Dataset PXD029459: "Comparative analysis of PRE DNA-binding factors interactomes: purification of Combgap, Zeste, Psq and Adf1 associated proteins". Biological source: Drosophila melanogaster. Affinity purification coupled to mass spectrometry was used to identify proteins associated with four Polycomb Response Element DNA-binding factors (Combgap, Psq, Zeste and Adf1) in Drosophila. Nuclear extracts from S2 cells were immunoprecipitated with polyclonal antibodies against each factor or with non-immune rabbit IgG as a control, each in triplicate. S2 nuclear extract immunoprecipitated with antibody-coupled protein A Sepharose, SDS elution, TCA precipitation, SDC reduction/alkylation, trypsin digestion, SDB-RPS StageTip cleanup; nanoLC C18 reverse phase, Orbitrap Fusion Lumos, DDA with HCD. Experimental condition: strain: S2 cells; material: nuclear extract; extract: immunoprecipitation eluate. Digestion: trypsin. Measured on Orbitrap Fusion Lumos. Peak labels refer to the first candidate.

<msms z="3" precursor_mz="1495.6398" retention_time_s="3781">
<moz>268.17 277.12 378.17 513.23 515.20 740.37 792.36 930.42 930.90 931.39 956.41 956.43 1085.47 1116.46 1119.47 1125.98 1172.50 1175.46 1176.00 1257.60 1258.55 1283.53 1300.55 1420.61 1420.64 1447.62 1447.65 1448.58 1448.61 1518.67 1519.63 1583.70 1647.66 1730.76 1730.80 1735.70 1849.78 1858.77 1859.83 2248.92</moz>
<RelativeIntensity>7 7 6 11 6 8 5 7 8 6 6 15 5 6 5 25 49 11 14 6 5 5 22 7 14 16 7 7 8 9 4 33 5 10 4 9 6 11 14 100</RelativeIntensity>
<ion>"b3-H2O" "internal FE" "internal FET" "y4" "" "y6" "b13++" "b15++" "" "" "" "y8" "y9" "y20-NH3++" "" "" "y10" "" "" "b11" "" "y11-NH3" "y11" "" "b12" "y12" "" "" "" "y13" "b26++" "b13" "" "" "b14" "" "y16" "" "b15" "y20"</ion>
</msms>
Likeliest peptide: ITAVSEPNRC(+57.02)EYYFEFETPAAC(+57.02)DSEAFQSESENLHDEL (90%)
Modifications: carbamidomethylation on C10 and carbamidomethylation on C22 | Molecular formula: C193H278N48O72S2 | Error: -0.7 ppm | Explained intensity: 70% | Bonds covered: 15 of 37 | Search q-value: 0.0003 | Protein: Glucosidase 2 subunit beta (GCS2beta, Q9VJD1) | Measured neutral mass: 4483.898 Da